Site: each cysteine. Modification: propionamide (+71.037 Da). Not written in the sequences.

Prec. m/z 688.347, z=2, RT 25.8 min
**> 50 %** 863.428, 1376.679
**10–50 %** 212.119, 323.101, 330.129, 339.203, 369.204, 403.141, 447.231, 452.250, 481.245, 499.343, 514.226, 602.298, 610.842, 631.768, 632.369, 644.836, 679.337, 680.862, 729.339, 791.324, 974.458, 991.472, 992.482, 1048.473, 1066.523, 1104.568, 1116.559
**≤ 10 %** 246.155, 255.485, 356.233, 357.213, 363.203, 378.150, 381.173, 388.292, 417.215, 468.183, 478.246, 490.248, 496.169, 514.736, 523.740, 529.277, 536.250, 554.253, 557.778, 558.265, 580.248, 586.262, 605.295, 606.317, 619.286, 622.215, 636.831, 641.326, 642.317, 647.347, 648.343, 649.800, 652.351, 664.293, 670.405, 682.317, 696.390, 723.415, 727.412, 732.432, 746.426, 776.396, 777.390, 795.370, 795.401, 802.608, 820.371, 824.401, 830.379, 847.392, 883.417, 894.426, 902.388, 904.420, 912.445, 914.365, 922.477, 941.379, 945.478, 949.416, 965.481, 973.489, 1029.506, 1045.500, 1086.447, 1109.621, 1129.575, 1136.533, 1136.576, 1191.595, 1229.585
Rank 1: SPSLQSETVHYK [near certain, 99%]
Formula: C60H94N16O21
Calculated mass: 1374.6779 Da
Matched intensity: 29%
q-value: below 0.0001
Neutral mass: 1374.679 Da
Order taken from the database: none
Assigned peaks:
  447.23 y3
  529.28 y4-NH3
  644.84 y11++
  647.35 y5
  679.34 precursor-H2O++
  729.34 b7
  776.40 y6
  830.38 b8
  863.43 y7
  912.45 b9-NH3
  973.49 y8-H2O
  974.46 y8-NH3
  991.47 y8
  1066.52 b10
  1104.57 y9
  1191.60 y10
  1229.59 b11

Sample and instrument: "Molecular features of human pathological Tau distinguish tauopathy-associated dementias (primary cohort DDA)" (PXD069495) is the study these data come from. In terms of species, the sample is from Homo sapiens. Recorded for this sample: material: cerebral cortex; clinical group: Alzheimer disease; extract: sarkosyl-insoluble fraction. Protease used: trypsin. The measurements were made on timsTOF Pro.